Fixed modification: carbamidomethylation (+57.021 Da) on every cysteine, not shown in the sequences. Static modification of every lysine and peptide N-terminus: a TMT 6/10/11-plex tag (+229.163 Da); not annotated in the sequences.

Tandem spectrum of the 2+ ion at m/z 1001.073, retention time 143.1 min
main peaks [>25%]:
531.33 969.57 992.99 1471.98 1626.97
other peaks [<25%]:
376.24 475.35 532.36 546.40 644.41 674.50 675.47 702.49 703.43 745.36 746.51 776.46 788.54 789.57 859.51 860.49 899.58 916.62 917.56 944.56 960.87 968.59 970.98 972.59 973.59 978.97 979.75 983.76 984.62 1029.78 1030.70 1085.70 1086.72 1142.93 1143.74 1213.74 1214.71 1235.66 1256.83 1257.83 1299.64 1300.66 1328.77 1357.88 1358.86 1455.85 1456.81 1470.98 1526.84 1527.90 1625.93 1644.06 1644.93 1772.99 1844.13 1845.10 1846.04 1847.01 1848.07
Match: EGDLTNLLQNQAVK (prob. 0.99)
Modifications: only the fixed ones; Molecular formula: C81[13C]8H151N21[15N]2O28; Calculated monoisotopic mass: 2000.1308 Da; Cleavages seen: 11 of 13; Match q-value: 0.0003; Protein match: Fanconi anemia group I protein (FANCI, Q9NVI1); Location: 26-39
Annotation: [(376.24, "y1"), (475.35, "y2"), (546.40, "y3"), (674.50, "y4"), (788.54, "y5"), (916.62, "y6"), (1029.78, "y7"), (1142.93, "y8"), (1256.83, "y9"), (1357.88, "y10"), (1470.98, "y11"), (531.33, "b3"), (644.41, "b4"), (745.36, "b5"), (859.51, "b6"), (972.59, "b7"), (1085.70, "b8"), (1213.74, "b9"), (1455.85, "b11"), (1526.84, "b12"), (899.58, "y6-NH3"), (944.56, "a7"), (532.36, "b3 iso1"), (675.47, "y4 iso1"), (789.57, "y5 iso1"), (860.49, "b6 iso1"), (973.59, "b7 iso1")]

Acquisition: In terms of species, the sample is from Homo sapiens. Recorded for this sample: run type: fraction series; strain: Jurkat; material: cells; health: T-cell acute lymphoblastic leukemia cell line; time: 4 hours; tmt channels: vehicle (DMSO) x3, ALV1 1 µM, ALV2 1 µM; fraction: 13. Proteins were cut into peptides with trypsin. These are CID spectra acquired on Orbitrap Fusion Lumos. Fragment m/z values are accurate only to about 0.5.